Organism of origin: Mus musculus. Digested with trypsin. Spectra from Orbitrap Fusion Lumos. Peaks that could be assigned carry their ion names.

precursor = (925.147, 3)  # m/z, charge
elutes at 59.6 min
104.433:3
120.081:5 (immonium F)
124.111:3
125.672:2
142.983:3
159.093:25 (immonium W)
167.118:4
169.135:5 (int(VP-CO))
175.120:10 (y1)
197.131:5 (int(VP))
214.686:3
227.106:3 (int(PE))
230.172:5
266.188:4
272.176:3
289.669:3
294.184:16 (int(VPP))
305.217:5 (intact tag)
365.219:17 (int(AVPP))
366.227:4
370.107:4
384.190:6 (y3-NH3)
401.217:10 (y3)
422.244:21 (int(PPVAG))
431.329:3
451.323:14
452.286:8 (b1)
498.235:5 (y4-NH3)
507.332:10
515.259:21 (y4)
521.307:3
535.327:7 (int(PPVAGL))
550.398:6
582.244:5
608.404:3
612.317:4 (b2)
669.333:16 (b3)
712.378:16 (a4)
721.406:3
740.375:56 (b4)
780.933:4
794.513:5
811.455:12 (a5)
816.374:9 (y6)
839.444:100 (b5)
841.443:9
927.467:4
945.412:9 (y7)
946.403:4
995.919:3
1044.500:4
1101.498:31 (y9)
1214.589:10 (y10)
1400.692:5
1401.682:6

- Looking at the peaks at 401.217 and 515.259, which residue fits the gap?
  The gap amounts to 114.042; the matching residue is asparagine (N) at residue mass 114.043.

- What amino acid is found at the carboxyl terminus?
  The residue is arginine (R).

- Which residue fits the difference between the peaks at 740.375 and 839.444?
  It works out to 99.069, which fits valine (V) (residue mass 99.068).

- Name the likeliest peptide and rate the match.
  * (+304.21)-FC(+57.02)GAVPPVAGLWLGVEWDNPER (prob. 0.99)

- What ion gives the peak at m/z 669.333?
  The ion b3 gives the peak at m/z 669.333; it corresponds to the first 3 residues (FCG), charge 1+.

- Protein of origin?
  Tubulin-specific chaperone E (Tbce, Q8CIV8), residues 25 to 46.

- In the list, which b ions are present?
  b1, b2, b3, b4 and b5.